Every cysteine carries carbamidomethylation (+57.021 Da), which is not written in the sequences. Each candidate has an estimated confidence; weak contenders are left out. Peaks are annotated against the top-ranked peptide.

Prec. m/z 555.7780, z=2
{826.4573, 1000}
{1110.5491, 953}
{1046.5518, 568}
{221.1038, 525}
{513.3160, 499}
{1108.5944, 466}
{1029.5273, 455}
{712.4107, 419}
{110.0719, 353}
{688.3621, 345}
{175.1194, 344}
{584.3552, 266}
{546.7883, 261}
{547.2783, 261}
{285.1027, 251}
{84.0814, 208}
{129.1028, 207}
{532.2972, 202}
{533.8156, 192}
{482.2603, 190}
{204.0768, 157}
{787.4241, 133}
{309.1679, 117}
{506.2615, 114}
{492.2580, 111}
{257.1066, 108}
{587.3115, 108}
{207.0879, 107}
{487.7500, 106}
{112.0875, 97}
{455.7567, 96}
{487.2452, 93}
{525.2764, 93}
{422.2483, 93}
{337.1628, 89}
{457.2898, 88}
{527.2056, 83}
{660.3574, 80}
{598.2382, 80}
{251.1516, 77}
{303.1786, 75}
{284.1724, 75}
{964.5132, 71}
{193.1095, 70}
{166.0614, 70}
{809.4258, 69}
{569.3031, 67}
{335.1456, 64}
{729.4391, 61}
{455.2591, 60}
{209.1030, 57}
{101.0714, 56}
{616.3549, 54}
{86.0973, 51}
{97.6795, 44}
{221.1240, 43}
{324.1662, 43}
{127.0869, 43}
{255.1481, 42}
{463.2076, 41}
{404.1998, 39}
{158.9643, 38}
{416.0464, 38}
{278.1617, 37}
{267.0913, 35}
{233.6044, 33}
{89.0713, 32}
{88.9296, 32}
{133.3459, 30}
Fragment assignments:
mz,ion
826.4573,y7
1110.5491,parent
221.1038,b2-CH4SO
513.3160,y4
712.4107,y6
110.0719,immonium H
175.1194,y1
584.3552,y5
285.1027,b2
482.2603,y8 2+
257.1066,a2
112.0875,immonium R-NH3
527.2056,b4
598.2382,b5
303.1786,y2
809.4258,y7-NH3
335.1456,b3-CH4SO
101.0714,immonium Q
86.0973,immonium L/I
463.2076,b4-CH4SO
267.0913,b2-H2O
Sequence: M[+15.9949]HNQAPIQR
Assignment confidence: confident
Theoretical neutral mass: 1109.5400 Da; Explained intensity: 48%; Cleavages seen: 7 of 8; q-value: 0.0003; Order not shown by the fragments: P6-I7

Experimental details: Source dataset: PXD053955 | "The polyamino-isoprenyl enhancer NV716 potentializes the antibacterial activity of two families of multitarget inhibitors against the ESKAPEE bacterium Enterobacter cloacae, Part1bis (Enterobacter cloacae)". The sample under study is from Enterobacter cloacae. The sample: strain: ATCC 23355; material: cell lysate; extract: streptavidin enrichment of click-labelled proteins. Proteolytic enzyme: trypsin. Tandem mass spectra were obtained on Q Exactive Plus. The software merged each recognised isotope cluster into one peak at charge 1.